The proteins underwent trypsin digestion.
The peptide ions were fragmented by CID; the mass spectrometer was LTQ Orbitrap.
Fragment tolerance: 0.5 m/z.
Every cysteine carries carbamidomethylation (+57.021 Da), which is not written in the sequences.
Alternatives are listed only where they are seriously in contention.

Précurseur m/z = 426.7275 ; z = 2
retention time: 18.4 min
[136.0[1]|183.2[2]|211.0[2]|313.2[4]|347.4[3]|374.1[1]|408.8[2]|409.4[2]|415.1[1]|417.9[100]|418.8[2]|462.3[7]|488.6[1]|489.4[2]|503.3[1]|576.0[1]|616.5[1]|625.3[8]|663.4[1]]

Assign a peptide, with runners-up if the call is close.
QVYDSLK
How sure: near certain, 99%

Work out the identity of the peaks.
mz,ion
347.4,y3
462.3,y4
625.3,y5
313.2,y5^2
211.0,b2-NH3
417.9,prec-H2O^2

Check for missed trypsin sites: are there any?
No.

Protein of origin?
Alpha-ketoacid dehydrogenase subunit beta (LNN31_03915, A0ABY6HGP8, Acetobacterium wieringae), residues 212 to 218 (shared; other genes: 2).

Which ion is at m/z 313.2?
That peak, m/z 313.2, is y5^2: the last 5 residues (YDSLK), charge 2+.